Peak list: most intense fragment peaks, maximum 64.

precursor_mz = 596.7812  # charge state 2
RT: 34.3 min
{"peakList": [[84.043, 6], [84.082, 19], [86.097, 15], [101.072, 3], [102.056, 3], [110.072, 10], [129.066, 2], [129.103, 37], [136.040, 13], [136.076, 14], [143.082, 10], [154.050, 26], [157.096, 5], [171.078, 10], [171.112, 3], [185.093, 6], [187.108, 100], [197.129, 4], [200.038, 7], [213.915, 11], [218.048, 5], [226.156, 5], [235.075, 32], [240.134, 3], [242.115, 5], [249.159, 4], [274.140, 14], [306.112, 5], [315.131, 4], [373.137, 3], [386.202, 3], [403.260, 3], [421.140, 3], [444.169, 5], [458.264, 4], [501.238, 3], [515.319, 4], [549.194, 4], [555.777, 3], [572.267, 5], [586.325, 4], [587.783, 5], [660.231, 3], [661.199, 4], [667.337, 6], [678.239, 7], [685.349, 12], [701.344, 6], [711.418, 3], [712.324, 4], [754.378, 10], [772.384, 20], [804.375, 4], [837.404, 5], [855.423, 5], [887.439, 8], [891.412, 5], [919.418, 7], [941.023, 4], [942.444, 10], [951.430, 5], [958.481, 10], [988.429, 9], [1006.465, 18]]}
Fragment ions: 187.108: y2 +PA, 274.140: y3 +S, 515.319: y5 +KI, 887.439: y8 +DQE, 958.481: y9 +A, 235.075: b2 +SM[Oxidation], 306.112: b3 +A, 421.140: b4 +D, 549.194: b5 +Q, 678.239: b6 +E, 919.418: b8 +KI, 1006.465: b9 +S, 249.159: y5-18^2, 171.078: b2-64, 242.115: b3-64, 660.231: b6-18, 855.423: b8-64, 988.429: b9-18, 587.783: p-18^2, 157.096: int SP-28, 185.093: int SP, 315.131: int ADQ, 373.137: int DQE, 386.202: int QEK, 458.264: int EKIS, 84.043: imm. E-18, 84.082: imm. K-17, 86.097: imm. L/I, 101.072: imm. Q, 102.056: imm. E
Rank 1: SM[Oxidation]ADQEKISPA
Chance of being right: 0.99
PTMs: oxidation on M2; Calculated monoisotopic mass: 1191.5442 Da; Intensity explained: 55%; From protein: Pyrroline-5-carboxylate reductase 2 (PYCR2, Q96C36); Species: Homo sapiens; Precursor neutral mass: 1191.548 Da; Order not shown by the fragments: S1-M2, K7-I8, P10-A11

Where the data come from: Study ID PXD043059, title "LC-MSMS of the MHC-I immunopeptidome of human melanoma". This one is from Homo sapiens. Experimental condition: extract: MHC class I immunoprecipitated peptides. The peptides under study were measured in the absence of a protease digestion step. Acquired on orbitrap.